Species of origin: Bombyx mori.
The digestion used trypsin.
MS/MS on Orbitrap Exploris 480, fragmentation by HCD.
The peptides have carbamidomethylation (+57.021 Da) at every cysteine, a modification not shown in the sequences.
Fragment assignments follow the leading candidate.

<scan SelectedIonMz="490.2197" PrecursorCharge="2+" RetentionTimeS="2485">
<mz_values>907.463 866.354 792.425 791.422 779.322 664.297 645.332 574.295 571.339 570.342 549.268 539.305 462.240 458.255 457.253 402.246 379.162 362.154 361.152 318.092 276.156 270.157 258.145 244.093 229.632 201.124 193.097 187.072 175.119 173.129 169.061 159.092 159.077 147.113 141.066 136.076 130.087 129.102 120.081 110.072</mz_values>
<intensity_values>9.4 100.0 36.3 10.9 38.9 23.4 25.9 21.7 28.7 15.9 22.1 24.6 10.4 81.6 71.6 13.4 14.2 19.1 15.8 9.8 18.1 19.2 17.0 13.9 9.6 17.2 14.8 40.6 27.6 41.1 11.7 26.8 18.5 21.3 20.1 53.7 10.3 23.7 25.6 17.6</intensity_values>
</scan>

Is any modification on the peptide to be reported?
No.

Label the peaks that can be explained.
- 147.113: y1
- 276.156: y2
- 462.240: y3
- 549.268: y4
- 664.297: y5
- 779.322: y6
- 866.354: y7
- 201.124: b2
- 129.102: y1-H2O
- 130.087: y1-NH3
- 258.145: y2-H2O
- 173.129: a2
- 318.092: internal-SDD
- 159.092: immonium W

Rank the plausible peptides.
LSDDSWEK
Match confidence: 0.90